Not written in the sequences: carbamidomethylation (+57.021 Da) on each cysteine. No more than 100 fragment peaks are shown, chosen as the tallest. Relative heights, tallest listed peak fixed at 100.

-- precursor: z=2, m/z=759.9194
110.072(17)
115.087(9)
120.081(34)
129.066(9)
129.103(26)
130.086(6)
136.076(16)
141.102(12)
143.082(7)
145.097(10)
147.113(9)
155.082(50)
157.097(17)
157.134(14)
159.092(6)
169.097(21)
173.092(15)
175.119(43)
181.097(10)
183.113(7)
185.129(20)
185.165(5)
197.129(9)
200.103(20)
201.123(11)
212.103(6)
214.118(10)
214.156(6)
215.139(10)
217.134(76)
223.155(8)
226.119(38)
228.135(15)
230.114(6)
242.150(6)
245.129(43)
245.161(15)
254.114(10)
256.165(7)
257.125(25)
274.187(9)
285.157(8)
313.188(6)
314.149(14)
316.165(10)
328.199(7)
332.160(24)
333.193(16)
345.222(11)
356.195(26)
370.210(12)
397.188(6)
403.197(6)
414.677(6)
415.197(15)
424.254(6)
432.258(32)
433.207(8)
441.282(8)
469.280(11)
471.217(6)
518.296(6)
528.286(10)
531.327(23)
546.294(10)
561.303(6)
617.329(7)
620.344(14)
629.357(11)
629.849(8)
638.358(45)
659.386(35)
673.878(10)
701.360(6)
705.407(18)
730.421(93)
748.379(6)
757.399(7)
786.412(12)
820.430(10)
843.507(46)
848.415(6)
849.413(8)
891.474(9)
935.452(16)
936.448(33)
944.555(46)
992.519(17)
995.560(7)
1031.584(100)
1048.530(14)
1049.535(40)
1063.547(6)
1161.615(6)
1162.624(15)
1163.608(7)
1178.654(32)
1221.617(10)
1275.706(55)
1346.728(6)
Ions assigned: immonium F = 120.081, AP-CO internal = 141.102, a2 = 145.097, b2-H2O = 155.082, LA-CO internal = 157.134, AP internal = 169.097, b2 = 173.092, y1 = 175.119, LA internal = 185.129, TL-H2O internal = 197.129, AQ internal = 200.103, TL internal = 215.139, PF-CO internal = 217.134, b3-H2O = 226.119, PF internal = 245.129, y2 = 274.187, LAQ internal = 313.188, PFS-H2O internal = 314.149, APF internal = 316.165, y3-NH3 = 328.199, PFS internal = 332.160, y3 = 345.222, APFS internal = 403.197, y4 = 432.258, PFST internal = 433.207, y5 = 531.327, PFSTL internal = 546.294, PFSTLA internal = 617.329, y12-H2O 2+ = 629.357, y12-NH3 2+ = 629.849, y12 2+ = 638.358, y6 = 659.386, y13 2+ = 673.878, y7 = 730.421, y8 = 843.507, y9 = 944.555, y10 = 1031.584, y11 = 1178.654, y12 = 1275.706
Candidate sequences: {"ATAPFSTLAQVSAVR": "99%"}
Modified residues: none | Theoretical neutral mass: 1517.8202 Da | Error: +2.7 ppm | Bonds covered: 13 of 14 | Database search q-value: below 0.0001 | Measured neutral mass: 1517.824 Da
Probable second peptide in the scan: VGAQIISTADEVWK (2+, m/z 758.90): y1 = 147.113, b2 = 157.097, b3 = 228.135, y2 = 333.193, b4 = 356.195, b5 = 469.280, y4 = 561.303, y7 = 848.415, y8 = 935.452, y9 = 1048.530, y10 = 1161.615

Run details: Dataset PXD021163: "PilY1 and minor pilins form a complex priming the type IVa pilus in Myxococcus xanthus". The sample analysed here came from Myxococcus xanthus DK 1622. Sample details: strain: DK1622 derivative. Proteolytic enzyme: trypsin. The instrument used was Q Exactive.